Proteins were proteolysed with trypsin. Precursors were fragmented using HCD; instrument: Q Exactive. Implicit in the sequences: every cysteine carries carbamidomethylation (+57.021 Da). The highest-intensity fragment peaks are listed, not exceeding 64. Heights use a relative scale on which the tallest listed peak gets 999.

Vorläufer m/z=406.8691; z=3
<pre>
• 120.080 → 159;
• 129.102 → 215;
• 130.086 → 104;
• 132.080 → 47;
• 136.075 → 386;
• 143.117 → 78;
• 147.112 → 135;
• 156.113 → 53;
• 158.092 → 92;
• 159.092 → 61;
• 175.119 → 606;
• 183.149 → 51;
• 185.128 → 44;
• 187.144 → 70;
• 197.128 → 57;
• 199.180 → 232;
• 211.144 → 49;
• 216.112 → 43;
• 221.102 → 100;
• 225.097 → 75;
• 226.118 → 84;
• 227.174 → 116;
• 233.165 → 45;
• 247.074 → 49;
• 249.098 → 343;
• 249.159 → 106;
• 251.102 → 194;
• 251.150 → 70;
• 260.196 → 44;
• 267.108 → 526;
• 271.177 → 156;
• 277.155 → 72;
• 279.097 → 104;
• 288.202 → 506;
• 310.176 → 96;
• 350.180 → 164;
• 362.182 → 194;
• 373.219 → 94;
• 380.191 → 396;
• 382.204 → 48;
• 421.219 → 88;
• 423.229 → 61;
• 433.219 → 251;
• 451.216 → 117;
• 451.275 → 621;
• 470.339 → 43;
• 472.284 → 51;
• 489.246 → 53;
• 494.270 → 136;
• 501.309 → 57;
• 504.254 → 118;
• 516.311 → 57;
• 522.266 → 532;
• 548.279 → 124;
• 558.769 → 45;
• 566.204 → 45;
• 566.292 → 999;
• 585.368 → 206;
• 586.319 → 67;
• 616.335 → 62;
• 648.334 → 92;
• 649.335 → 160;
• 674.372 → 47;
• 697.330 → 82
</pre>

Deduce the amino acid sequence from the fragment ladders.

Precursor m/z 406.8691 at 3+ works out to 1217.585 Da neutral mass.

y ladder from the C-terminus, baseline water + proton = 19.018:
y1 175.119: +156.101 = R
y2 288.202: +113.083 = L/I
y4 566.292: +278.090 = a gap that could be D + Y, or F + M, or M + M(+15.99)
y5 697.330: +131.038 = M
Going from the last y ion to the whole peptide (MH+): 521.26 = an open gap

Reading the b ions from the N-terminus, with a proton (1.007) as the start:
b2 267.108: +266.101 = a gap that could be E + H
b3 380.191: +113.083 = L/I
b5 522.266: +142.075 = perhaps A + A

Sequence with mass gaps: (266.101 Da)L(142.075 Da)M(278.090 Da)LR. L = Leu or Ile.

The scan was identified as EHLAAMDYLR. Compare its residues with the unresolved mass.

- EH: calculated 266.102, observed 266.101
- AA: calculated 142.074, observed 142.075
- DY: calculated 278.090, observed 278.090
Its calculated mass is 1217.586 Da, and the precursor gives 1217.585.

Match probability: 0.99
Peak labels: 136.08 = imm Y; 158.09 = y1-NH3; 175.12 = y1; 185.13 = LA internal; 226.12 = b4++; 247.07 = MD internal; 249.10 = b2-H2O; 249.16 = YL-CO internal; 251.10 = DY-CO internal; 251.15 = HL internal; 267.11 = b2; 271.18 = y2-NH3; 277.16 = YL internal; 279.10 = DY internal; 288.20 = y2; 362.18 = b3-H2O; 380.19 = b3; 433.22 = b4-H2O; 494.27 = a5; 504.25 = b5-H2O; 522.27 = b5; 548.28 = y4-H2O; 566.29 = y4; 697.33 = y5